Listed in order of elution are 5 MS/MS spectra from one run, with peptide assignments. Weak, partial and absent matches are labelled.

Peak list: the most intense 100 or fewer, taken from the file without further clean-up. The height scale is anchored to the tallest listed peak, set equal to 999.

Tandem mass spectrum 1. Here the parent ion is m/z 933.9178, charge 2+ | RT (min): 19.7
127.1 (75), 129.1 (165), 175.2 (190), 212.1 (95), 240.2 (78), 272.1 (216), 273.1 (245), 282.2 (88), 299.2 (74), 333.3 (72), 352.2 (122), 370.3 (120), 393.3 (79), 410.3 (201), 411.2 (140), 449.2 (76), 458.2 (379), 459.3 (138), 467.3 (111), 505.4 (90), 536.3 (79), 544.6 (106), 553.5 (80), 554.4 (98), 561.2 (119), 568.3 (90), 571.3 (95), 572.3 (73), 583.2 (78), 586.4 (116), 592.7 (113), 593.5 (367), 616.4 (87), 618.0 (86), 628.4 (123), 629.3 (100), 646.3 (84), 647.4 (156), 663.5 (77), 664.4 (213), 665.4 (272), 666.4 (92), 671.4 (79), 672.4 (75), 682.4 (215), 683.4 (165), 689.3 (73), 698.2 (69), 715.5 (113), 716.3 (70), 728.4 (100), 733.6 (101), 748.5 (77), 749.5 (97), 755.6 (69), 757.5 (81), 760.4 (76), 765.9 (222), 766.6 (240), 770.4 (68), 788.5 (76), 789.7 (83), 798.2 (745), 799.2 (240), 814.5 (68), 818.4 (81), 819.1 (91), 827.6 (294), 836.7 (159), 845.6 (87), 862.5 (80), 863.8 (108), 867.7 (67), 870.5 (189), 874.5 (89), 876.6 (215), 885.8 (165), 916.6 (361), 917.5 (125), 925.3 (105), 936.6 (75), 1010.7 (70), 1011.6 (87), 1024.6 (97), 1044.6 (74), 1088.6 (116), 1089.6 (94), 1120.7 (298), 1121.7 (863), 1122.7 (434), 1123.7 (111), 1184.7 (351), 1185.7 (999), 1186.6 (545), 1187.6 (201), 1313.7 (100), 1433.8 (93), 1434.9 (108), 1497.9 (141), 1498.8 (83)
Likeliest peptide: TGGGPPSQPPEM[+15.9949]Q[+0.9840]QPADR - fairly confident; TGGGPPSQPPEM[+15.9949]QQ[+0.9840]PADR - doubtful
The site of the modification is ambiguous.
Modified residues: oxidation on M12 and deamidation on Q13 | Protein: Micronemal protein 1 (MIC1, O00834) | Location: 262-279 | Order not shown by the fragments: T1-G4, P15-D17
Peak annotations under the best match:
1185.7,y10
798.2,y14++
1186.6,y10 isotope
458.2,y4
593.5,y10++
665.4,b8-NH3
273.1,b4
272.1,y2-H2O
876.6,b10
682.4,b8
664.4,b8-H2O
175.2,y1
1497.9,y13
459.3,y4 isotope
352.2,b5-H2O
370.3,b5
586.4,y5
1088.6,y9
715.5,y6
467.3,b6
925.3,parent-H2O++
1313.7,y11
554.4,b7
749.5,y13++
1089.6,y9 isotope
666.4,b8-NH3 isotope
568.3,y5-H2O
1498.8,y13 isotope
862.5,y7
536.3,b7-H2O
449.2,b6-H2O

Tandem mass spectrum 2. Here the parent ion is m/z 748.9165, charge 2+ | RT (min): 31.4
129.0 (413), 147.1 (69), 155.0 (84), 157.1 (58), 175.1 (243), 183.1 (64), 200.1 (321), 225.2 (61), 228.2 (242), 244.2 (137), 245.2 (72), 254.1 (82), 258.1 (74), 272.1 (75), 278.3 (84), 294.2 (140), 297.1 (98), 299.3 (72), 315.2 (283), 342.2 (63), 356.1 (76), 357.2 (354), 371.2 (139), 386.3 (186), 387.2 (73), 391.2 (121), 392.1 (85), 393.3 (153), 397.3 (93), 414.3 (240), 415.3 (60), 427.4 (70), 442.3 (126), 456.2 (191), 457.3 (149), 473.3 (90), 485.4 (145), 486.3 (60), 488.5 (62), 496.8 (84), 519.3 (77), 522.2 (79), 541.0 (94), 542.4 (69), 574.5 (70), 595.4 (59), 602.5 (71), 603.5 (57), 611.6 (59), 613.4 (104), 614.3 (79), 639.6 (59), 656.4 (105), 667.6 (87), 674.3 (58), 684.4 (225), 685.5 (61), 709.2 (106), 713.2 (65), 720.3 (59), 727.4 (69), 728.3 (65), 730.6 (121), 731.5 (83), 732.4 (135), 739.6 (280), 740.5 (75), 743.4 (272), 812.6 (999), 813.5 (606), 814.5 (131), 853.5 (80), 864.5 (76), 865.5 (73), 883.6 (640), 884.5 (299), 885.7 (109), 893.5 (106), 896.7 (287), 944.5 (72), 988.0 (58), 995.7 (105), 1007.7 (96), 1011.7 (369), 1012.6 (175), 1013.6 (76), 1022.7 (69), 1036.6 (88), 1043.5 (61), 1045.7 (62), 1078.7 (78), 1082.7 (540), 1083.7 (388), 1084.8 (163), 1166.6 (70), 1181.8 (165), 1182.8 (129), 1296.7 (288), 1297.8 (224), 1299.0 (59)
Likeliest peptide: AKDVAQAPLEANIR with an M+1 precursor - confident
Modified residues: none | Protein: Uncharacterized protein (TGME49_225340, S8EUD9) | Location: 858-871 | Order not shown by the fragments: A1-K2, P8-L9, A11-I13
Peak annotations:
812.6,y7
883.6,y8
813.5,y7 isotope
1082.7,y10
1083.7,y10 isotope
1011.7,y9
200.1,b2
884.5,y8 isotope
1296.7,y12
315.2,b3
739.6,parent-H2O++
175.1,y1
414.3,b4
684.4,b7
1297.8,y12 isotope
386.3,a4
1012.6,y9 isotope
1181.8,y11
485.4,b5
1182.8,y11 isotope
442.3,y8++
995.7,a10
656.4,a7
613.4,b6
397.3,b4-NH3
473.3,y4
602.5,y5
183.1,b2-NH3
685.5,b7 isotope
415.3,b4 isotope
486.3,b5 isotope
595.4,b6-H2O
157.1,y1-H2O

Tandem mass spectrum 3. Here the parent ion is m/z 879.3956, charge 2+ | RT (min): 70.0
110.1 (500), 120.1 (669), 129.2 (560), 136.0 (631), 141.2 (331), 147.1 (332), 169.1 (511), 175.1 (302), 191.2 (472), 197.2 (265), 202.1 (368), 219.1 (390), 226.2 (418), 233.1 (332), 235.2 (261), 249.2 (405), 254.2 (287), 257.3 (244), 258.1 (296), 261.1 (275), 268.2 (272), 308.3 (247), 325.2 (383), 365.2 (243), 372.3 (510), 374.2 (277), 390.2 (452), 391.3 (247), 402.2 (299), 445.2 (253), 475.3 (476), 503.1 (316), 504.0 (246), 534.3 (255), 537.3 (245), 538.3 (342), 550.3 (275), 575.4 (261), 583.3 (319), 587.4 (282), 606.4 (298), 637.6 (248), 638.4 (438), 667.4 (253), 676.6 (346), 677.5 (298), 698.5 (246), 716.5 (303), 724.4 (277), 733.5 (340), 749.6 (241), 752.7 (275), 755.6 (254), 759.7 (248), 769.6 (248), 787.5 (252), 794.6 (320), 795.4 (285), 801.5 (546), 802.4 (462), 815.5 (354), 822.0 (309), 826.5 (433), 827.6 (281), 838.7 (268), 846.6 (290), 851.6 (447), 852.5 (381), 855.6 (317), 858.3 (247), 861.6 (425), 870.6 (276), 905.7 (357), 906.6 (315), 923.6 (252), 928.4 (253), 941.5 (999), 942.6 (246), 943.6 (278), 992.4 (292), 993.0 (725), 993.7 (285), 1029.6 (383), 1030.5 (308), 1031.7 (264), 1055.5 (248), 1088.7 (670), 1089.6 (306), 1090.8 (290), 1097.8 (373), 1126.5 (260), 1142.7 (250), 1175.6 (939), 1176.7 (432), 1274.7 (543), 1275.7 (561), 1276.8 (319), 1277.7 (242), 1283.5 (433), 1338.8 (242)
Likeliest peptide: AFSNYSFN[+0.9840]GYMTVQK - confident
Modified residues: deamidation on N8 | Protein: Uncharacterized protein (TGME49_209200, S8GUR6) | Location: 219-233 | Order not shown by the fragments: A1-F2, S3-N4, V13-Q14
Peak annotations:
941.5,y8
1175.6,y10
1088.7,y9
120.1,imm. F
136.0,imm. Y
129.2,y1-H2O
475.3,y4
191.2,a2
1283.5,b11
826.5,y7
1176.7,y10 isotope
219.1,b2
147.1,y1
583.3,b5
1089.6,y9 isotope
402.2,b4-H2O
606.4,y5
258.1,y2-NH3
827.6,y7 isotope
374.2,y3
870.6,parent-H2O++
769.6,y6
942.6,y8 isotope
257.3,y2-H2O
1338.8,y11

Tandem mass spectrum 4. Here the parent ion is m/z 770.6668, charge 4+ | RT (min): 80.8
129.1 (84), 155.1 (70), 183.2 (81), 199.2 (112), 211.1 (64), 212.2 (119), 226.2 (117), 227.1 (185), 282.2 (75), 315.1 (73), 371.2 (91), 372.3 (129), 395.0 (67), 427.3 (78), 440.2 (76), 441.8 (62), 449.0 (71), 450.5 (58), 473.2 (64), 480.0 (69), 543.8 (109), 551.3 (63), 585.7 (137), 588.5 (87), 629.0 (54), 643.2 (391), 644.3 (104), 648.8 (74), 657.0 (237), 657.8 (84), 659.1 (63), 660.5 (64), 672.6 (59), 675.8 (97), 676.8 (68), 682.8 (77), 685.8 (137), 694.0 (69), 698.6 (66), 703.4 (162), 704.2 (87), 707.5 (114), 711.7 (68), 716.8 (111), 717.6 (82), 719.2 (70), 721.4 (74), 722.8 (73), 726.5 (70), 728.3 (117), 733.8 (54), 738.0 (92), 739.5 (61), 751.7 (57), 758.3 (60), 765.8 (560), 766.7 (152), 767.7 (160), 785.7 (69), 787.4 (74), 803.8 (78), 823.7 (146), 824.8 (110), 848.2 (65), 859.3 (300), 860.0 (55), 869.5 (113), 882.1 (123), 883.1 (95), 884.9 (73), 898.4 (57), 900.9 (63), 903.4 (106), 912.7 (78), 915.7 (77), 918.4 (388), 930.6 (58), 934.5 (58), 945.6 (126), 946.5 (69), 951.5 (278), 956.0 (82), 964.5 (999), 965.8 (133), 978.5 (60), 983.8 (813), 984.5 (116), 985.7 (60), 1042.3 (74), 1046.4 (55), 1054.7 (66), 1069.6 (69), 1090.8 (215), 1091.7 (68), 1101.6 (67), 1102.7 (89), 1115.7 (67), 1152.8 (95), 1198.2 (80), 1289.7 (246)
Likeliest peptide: LLVTPC[+57.0215]SQPGVPLALYLSSVNRPAHSSSK with an M+1 precursor - tentative; LLVTPC[+57.0215]SQPGVPLALYLSSVN[+0.9840]RPAHSSSK - tentative
Either deamidation, or the instrument picked a heavier isotope.
Protein: Uncharacterized protein (TGME49_226290, S8GFA6) | Location: 39-67
Peak annotations under the best match:
983.8,y9
643.2,y18+++
918.4,y26+++
859.3,y16++
1090.8,y21++
227.1,b2
823.7,y15++
869.5,y8
199.2,a2
1152.8,b11
129.1,y1-H2O
1198.2,y23++
427.3,b4
915.7,y17++
1042.3,y20++

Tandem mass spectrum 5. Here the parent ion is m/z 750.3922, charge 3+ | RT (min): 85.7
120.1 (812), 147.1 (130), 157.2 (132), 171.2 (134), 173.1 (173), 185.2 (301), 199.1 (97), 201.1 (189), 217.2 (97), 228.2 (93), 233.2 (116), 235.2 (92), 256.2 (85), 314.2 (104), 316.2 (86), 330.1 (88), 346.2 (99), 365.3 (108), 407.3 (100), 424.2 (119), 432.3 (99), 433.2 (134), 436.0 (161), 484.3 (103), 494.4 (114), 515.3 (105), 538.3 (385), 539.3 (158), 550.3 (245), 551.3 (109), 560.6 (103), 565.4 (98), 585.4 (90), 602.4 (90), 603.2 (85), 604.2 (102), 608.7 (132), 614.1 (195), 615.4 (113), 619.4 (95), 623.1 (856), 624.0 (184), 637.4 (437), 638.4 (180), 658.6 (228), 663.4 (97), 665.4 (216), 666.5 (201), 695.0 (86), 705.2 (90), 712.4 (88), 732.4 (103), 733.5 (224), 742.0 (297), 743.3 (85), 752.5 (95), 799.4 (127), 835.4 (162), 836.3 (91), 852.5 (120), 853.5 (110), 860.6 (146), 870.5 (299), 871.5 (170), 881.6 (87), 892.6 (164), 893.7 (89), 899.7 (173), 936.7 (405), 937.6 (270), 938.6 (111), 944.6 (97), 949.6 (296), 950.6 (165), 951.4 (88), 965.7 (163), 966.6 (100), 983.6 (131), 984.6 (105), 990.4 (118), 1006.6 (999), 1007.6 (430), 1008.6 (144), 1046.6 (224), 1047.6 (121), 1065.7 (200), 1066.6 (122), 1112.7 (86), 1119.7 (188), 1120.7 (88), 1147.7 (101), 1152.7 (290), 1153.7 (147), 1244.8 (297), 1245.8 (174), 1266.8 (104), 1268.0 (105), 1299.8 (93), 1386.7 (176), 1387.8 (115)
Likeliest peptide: VATVDAGANALFIGGGGLN[+0.9840]GQFAK - fairly confident; VATVDAGANALFIGGGGLNGQ[+0.9840]FAK - doubtful
The site of the modification is ambiguous.
Modified residues: deamidation on N19 | Order not shown by the fragments: V1-A2, T3-N9, G17-L18, G20-Q21, F22-A23
Peak annotations under the best match:
1006.6,y11
120.1,imm. F
1007.6,y11 isotope
870.5,b10
949.6,y10
550.3,y5
665.4,y6
1119.7,y12
871.5,b10 isotope
950.6,y10 isotope
892.6,y9
835.4,y8
171.2,b2
983.6,b11
147.1,y1
799.4,b9
852.5,b10-H2O
551.3,y5 isotope
365.3,y3
984.6,b11 isotope
1266.8,y13
560.6,y12++
836.3,y8 isotope
893.7,y9 isotope
1120.7,y12 isotope
1112.7,b12-H2O

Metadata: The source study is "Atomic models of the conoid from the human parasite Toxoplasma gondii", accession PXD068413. Species: Toxoplasma gondii. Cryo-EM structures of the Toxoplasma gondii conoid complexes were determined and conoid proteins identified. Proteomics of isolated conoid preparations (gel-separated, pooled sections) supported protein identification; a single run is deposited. Enzyme: trypsin. The mass spectrometer used for acquisition was Orbitrap Eclipse. Low-resolution MS/MS; allow 0.5 m/z on fragment masses.